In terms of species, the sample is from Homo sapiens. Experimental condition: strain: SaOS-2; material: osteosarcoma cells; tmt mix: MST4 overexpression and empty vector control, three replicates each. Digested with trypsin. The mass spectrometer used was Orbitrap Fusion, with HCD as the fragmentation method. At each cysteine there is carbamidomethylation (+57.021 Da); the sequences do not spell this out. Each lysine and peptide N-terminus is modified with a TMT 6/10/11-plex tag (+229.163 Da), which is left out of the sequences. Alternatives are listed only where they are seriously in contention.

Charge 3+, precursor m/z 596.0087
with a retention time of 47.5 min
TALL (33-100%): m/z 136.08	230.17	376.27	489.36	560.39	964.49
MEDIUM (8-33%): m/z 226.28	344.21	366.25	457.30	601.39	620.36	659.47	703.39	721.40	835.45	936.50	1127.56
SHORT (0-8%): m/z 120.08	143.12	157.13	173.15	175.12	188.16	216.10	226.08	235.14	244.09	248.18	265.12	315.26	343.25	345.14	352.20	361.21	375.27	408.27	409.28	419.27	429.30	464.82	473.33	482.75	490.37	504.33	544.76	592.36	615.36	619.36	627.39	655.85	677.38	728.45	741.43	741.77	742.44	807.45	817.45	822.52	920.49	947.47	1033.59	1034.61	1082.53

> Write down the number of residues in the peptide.
11 amino acid residues.

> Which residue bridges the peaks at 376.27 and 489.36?
For a gap of 113.09, the match is leucine or isoleucine (L/I), with residue mass 113.08.

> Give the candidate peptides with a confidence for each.
NLYTNEYVAIK (confident)

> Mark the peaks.
136.08 -> imm. Y, 216.10 -> int(TN), 226.08 -> int(NE-H2O), 230.17 -> cleaved tag, 244.09 -> int(NE), 265.12 -> int(YT), 344.21 -> b(1)+, 345.14 -> int(TNE), 376.27 -> y(1)+, 429.30 -> a(2)+, 457.30 -> b(2)+, 489.36 -> y(2)+, 560.39 -> y(3)+, 592.36 -> a(3)+, 620.36 -> b(3)+, 659.47 -> y(4)+, 703.39 -> b(4)-H2O+, 721.40 -> b(4)+, 807.45 -> a(5)+, 822.52 -> y(5)+, 835.45 -> b(5)+, 936.50 -> a(6)+, 964.49 -> b(6)+, 1127.56 -> b(7)+

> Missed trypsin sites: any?
Zero missed sites.